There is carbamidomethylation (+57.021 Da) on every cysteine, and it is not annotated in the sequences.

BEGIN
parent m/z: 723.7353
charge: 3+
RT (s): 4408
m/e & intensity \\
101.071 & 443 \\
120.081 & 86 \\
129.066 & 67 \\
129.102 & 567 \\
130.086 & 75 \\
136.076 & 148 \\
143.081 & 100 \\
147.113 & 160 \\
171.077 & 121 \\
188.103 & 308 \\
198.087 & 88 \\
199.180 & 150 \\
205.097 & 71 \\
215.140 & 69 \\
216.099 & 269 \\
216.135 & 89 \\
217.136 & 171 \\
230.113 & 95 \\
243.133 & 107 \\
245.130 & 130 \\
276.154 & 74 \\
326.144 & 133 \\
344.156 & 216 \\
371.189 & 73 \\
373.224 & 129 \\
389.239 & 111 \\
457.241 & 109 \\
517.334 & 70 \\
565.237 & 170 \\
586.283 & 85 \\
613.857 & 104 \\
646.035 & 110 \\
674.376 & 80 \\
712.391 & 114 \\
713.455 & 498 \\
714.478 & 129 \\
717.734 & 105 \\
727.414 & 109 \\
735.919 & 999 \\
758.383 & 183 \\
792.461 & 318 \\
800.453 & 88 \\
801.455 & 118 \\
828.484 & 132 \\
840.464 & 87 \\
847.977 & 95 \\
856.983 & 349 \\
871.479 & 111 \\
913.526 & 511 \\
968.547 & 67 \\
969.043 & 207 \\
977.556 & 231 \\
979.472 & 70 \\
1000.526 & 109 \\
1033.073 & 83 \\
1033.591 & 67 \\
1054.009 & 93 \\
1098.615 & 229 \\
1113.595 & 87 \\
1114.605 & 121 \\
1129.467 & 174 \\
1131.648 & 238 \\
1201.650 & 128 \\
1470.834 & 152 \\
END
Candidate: NTQLEIPFKGNVDPVKLEK
ID confidence: confident
Error: -0.0 ppm
Intensity explained: 68%
Bonds covered: 13 of 18
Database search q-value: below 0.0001
Order taken from the database: N1-T2, P7-F8, G10-V12, P14-V15
Identified fragments: y13²⁺ = 735.919, y1-H2O = 129.102, y16²⁺ = 913.526, y6 = 713.455, imm Q = 101.071, y15²⁺ = 856.983, y14²⁺ = 792.461, a2 = 188.103, b2 = 216.099, y17²⁺ = 977.556, y10 = 1098.615, b3 = 344.156, y17-NH3²⁺ = 969.043, y1 = 147.113, y13 = 1470.834, b3-H2O = 326.144, y7 = 828.484, int PF = 245.130, int PFK = 373.224, y3 = 389.239, b4 = 457.241, int LE = 243.133, precursor-H2O³⁺ = 717.734, y11²⁺ = 613.857, int TQ = 230.113, y15-H2O²⁺ = 847.977, b2-H2O = 198.087, imm F = 120.081, b5 = 586.283, y1-NH3 = 130.086, y2 = 276.154, y4 = 517.334, int LE-CO = 215.140, y17-H2O²⁺ = 968.547

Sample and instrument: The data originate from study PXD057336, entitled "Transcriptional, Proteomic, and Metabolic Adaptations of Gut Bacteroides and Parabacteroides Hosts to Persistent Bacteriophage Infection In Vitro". Enzyme: trypsin. The mass spectrometer used was Orbitrap Exploris 480, with HCD as the fragmentation method.